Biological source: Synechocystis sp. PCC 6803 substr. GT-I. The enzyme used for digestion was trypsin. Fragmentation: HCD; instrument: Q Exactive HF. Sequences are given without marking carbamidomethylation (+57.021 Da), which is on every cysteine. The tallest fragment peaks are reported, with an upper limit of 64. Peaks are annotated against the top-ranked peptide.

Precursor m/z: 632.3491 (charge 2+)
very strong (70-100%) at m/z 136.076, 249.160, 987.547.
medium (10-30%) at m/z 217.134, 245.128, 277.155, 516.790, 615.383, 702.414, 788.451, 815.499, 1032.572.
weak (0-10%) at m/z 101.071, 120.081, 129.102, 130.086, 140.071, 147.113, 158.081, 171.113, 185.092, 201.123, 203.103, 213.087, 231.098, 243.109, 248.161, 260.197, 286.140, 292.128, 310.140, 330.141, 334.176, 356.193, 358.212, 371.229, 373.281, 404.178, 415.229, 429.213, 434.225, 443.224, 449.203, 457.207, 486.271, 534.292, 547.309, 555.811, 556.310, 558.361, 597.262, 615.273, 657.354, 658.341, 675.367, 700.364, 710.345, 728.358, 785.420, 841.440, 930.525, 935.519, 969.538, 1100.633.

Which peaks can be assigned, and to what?
Imm-Q	101.071
y1-18	129.102
y1-17	130.086
Imm-Y	136.076
y1	147.113
internal-LG	171.113
internal-LS	201.123
internal-GGQ	243.109
a2	249.160
y2	260.197
b2	277.155
internal-LGD	286.140
internal-SGGQ	330.141
b3	334.176
internal-GGQI	356.193
y3	373.281
b4	449.203
y5	558.361
y6	615.383
y7	702.414
y8	815.499
y9	930.525
y10-18	969.538
y10	987.547
y11	1100.633

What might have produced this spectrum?
#1 YLGDLSGGQILK (99%)

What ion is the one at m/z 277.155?
The peak at m/z 277.155 belongs to b2, i.e. the first 2 residues (YL), charge 1+.

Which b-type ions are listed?
b2, b3 and b4.

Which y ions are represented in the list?
y1, y2, y3, y5, y6, y7, y8, y9, y10 and y11.

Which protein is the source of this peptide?
Heme oxygenase 1 (pbsA1, P72849), residues 128 to 139.